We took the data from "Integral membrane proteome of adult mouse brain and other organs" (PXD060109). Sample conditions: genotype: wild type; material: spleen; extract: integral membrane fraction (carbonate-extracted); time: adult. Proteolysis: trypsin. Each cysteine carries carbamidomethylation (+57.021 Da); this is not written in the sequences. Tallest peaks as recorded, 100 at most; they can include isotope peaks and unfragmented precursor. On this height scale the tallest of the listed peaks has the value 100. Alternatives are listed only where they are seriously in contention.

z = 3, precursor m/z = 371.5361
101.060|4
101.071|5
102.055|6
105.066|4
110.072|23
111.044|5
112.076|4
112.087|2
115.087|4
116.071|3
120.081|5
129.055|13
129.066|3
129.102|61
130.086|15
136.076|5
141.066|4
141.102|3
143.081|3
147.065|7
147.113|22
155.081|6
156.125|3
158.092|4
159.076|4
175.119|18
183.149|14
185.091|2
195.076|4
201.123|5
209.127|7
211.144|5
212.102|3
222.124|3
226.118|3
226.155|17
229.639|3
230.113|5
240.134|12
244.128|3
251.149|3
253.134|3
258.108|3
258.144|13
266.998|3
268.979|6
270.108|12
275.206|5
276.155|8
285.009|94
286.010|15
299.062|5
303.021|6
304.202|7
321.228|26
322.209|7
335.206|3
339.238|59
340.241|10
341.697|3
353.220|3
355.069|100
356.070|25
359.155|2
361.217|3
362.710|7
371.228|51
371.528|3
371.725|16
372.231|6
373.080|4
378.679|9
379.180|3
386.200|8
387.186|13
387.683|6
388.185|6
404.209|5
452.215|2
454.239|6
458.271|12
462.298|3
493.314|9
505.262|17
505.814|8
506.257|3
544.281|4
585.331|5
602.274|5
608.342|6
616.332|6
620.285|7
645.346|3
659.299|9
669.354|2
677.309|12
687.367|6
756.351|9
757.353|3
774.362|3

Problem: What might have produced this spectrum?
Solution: KPIPGDTQEK
Reliability: near certain
Could also be: none

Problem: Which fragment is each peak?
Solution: 147.113 -> y1, 276.155 -> y2, 404.209 -> y3, 505.262 -> y4, 253.134 -> y4++, 620.285 -> y5, 677.309 -> y6, 774.362 -> y7, 226.155 -> b2, 339.238 -> b3, 493.314 -> b5, 608.342 -> b6, 129.102 -> y1-H2O, 130.086 -> y1-NH3, 258.144 -> y2-H2O, 386.200 -> y3-H2O, 387.186 -> y3-NH3, 244.128 -> y4-H2O++, 602.274 -> y5-H2O, 659.299 -> y6-H2O, 756.351 -> y7-H2O, 378.679 -> y7-H2O++, 209.127 -> b2-NH3, 105.066 -> b2-NH3++, 321.228 -> b3-H2O, 322.209 -> b3-NH3, 270.108 -> internal PGD, 359.155 -> internal TQE, 101.071 -> Imm-Q, 102.055 -> Imm-E, 340.241 -> b3 iso1, 379.180 -> y7-H2O++ iso1, 757.353 -> y7-H2O iso1

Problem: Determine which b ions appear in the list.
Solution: b2, b3, b5 and b6.

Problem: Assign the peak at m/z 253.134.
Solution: The signal at m/z 253.134 is annotated y4++: the last 4 residues (TQEK), charge 2+.

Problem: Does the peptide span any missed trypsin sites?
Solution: Missed cleavages: none.

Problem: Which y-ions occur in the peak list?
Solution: y1, y2, y3, y4, y5, y6 and y7.